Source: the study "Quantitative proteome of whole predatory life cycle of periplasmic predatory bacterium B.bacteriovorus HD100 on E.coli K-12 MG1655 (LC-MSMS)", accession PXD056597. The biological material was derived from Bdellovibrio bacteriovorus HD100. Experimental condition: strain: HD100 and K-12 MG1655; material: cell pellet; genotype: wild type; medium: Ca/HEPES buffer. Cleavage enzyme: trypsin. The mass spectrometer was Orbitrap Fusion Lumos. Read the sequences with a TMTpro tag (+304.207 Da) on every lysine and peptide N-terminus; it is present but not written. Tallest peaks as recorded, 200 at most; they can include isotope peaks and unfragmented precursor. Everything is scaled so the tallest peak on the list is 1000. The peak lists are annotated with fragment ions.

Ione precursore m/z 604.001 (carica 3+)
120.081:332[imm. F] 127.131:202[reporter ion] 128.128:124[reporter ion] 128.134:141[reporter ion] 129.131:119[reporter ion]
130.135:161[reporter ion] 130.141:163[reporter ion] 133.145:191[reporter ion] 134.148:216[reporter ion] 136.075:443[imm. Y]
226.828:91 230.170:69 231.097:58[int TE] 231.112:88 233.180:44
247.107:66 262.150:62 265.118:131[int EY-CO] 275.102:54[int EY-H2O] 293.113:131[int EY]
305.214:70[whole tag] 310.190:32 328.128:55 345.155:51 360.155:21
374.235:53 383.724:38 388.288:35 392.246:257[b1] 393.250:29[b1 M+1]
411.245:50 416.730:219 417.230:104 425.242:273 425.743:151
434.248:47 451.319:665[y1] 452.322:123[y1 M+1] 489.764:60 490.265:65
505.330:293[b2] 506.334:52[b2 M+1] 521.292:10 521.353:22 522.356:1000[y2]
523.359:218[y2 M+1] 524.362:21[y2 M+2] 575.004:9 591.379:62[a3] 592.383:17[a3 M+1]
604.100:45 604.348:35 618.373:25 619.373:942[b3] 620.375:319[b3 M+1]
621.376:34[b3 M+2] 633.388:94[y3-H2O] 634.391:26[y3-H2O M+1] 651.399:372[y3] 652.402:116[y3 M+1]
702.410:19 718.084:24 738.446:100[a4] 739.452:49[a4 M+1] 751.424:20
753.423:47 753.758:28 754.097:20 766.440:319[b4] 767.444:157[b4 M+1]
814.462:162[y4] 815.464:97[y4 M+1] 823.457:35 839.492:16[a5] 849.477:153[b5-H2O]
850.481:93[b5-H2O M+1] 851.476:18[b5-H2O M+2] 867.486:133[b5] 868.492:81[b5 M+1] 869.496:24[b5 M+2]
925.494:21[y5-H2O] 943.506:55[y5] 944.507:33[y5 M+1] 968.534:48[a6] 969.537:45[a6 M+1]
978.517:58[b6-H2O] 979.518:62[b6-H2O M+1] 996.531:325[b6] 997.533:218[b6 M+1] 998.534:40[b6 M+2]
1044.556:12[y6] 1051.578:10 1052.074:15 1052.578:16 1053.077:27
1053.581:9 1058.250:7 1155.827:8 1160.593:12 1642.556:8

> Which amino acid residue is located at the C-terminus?
It is lysine (K).

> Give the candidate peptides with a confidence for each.
SLNFTEYEAK - 0.99

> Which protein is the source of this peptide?
Leucine--tRNA ligase (leuS, Q6MQU3), residues 2 to 11.